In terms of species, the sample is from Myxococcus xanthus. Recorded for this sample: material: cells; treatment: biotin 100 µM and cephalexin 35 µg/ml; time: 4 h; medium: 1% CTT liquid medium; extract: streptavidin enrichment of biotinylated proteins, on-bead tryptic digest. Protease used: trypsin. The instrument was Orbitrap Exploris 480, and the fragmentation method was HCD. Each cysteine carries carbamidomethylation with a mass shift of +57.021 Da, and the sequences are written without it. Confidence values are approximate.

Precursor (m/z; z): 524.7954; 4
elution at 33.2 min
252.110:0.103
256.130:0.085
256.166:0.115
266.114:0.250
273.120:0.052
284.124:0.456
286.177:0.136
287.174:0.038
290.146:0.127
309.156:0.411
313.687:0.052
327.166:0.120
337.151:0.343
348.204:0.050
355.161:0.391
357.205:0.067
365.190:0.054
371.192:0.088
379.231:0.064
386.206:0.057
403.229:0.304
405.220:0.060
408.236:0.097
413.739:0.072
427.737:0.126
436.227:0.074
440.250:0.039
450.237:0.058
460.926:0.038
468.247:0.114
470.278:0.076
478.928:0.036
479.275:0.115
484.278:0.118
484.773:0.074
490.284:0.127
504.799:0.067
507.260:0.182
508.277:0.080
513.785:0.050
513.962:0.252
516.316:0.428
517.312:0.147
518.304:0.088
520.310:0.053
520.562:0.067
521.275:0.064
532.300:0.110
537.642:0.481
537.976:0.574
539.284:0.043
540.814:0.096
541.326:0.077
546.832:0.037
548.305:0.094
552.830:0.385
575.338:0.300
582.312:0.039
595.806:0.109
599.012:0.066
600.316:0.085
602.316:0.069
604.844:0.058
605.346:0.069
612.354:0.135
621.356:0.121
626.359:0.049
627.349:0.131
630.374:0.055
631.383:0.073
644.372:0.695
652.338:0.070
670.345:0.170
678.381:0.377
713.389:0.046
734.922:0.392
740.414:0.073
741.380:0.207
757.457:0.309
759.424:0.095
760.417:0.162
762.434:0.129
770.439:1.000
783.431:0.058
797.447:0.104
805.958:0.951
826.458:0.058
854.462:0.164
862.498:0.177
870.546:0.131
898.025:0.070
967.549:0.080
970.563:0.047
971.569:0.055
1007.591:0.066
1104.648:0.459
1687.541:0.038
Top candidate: EATALAALNHPHIIQIIDR (prob. 0.99)
Modified residues: none; Formula: C93H154N28O27; Precursor mass error: -0.6 ppm; Bond coverage: 15 of 18; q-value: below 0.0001; Measured neutral mass: 2095.152 Da; Order taken from the database: E1-T3, D18-R19
Peak assignments:
m/z 252.110: int NH
m/z 256.166: int ALA
m/z 273.120: y2-17
m/z 284.124: b3-18
m/z 286.177: int TAL
m/z 290.146: y2
m/z 313.687: y5-18^2
m/z 348.204: int PHI
m/z 355.161: b4-18
m/z 365.190: int LNH
m/z 379.231: y6^2
m/z 386.206: y3-17
m/z 403.229: y3
m/z 436.227: int ALNH
m/z 468.247: b5-18
m/z 490.284: y12^3
m/z 513.962: y13^3
m/z 516.316: y4
m/z 537.642: y14^3
m/z 537.976: y14^3 isotope
m/z 539.284: b6-18
m/z 552.830: y9^2
m/z 575.338: y15^3
m/z 599.012: y16^3
m/z 612.354: y10-18^2
m/z 621.356: y10^2
m/z 626.359: y5-18
m/z 627.349: y5-17
m/z 644.372: y5
m/z 678.381: y11^2
m/z 734.922: y12^2
m/z 757.457: y6
m/z 770.439: y13^2
m/z 797.447: y14-17^2
m/z 805.958: y14^2
m/z 862.498: y15^2
m/z 870.546: y7
m/z 898.025: y16^2
m/z 1007.591: y8
m/z 1104.648: y9